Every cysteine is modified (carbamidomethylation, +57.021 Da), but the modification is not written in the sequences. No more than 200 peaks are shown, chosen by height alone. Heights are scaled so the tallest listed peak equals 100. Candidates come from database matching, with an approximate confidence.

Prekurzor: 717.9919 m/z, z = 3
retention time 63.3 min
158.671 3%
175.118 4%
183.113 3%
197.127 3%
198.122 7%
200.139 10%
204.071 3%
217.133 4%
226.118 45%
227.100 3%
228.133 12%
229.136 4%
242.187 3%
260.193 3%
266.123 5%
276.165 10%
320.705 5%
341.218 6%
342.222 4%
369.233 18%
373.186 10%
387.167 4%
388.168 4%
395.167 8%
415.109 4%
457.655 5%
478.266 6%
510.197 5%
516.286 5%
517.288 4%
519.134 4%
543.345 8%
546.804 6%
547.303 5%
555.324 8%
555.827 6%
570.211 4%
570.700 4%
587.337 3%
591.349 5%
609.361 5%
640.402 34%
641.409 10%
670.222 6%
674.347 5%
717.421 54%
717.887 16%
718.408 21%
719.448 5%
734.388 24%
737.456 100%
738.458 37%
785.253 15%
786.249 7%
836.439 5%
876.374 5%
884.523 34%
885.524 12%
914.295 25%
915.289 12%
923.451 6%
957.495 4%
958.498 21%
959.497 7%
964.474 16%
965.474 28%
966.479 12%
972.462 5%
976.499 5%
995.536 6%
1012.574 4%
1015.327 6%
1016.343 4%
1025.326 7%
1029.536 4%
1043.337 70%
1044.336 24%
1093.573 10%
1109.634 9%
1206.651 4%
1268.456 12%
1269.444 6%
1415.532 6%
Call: GAHEDCDEEPQFPPPSVIK - very strong, 99%
Modified residues: only the fixed ones
Theoretical neutral mass: 2150.9579 Da
Precursor error: -1.9 ppm
Intensity explained: 60%
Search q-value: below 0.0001
From protein: Electrogenic sodium bicarbonate cotransporter 4 (SLC4A5, Q9BY07)
Taxon: Homo sapiens
Order not shown by the fragments: G1-H3, P15-V17, I18-K19
Fragment ions:
int PQ-CO	198.12
int PQ	226.12
y2-H2O	242.19
y2	260.19
b3	266.12
y6++	320.71
y7++	369.23
int PQF	373.19
b4	395.17
b8++	457.66
int PPPSV	478.27
b5	510.20
y5	543.35
y10-NH3++	546.80
y10-NH3++ isotope	547.30
y10++	555.32
y10++ isotope	555.83
b10++	570.70
int PPPSVI	591.35
y6	640.40
y6 isotope	641.41
b6	670.22
y7	737.46
y7 isotope	738.46
b7	785.25
b7 isotope	786.25
y8	884.52
y8 isotope	885.52
b8	914.30
y9-NH3	995.54
y9	1012.57
b9-H2O	1025.33
b9	1043.34
b9 isotope	1044.34
y10	1109.63
b11	1268.46
b12	1415.53

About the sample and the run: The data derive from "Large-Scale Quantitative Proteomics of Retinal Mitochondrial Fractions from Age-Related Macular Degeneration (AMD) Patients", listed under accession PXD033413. Sample origin: Homo sapiens. Experimental condition: material: retinal pigment epithelium, organelle-enriched fraction; clinical group: early AMD (Minnesota Grading System stage 2). Protein digestion was performed with trypsin. Data were collected on Orbitrap Fusion Lumos.